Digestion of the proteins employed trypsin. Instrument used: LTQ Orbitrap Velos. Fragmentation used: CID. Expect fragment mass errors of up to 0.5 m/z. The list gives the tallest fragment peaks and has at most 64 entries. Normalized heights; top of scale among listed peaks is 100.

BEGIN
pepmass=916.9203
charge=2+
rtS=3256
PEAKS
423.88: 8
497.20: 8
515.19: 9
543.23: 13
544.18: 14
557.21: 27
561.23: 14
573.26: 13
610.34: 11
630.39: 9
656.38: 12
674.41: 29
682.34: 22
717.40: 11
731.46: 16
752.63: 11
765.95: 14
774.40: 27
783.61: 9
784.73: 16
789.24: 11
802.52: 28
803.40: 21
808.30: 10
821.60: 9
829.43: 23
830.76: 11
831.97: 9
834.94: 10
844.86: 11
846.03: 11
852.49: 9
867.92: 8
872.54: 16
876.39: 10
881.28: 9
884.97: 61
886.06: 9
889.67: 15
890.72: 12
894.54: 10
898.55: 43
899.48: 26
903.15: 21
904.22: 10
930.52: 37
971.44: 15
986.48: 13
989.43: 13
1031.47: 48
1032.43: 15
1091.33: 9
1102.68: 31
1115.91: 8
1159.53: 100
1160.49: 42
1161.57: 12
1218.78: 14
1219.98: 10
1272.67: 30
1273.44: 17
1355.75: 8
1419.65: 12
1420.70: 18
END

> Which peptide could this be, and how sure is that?
GDIQM(+15.99)IGATTFDEYQK
Confidence in the match: 99%
Other possibilities: none

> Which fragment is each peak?
mz,ion
682.34,y5
829.43,y6
930.52,y7
1031.47,y8
1102.68,y9
1159.53,y10
1272.67,y11
1419.65,y12
561.23,b5
674.41,b6
731.46,b7
802.52,b8
543.23,b5-H2O
544.18,b5-NH3
656.38,b6-H2O
986.48,b10-H2O
774.40,y13^2+ or a8
1032.43,y8 13C
1160.49,y10 13C

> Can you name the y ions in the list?
y5, y6, y7, y8, y9, y10, y11 and y12.

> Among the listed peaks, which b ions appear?
b5, b6, b7 and b8.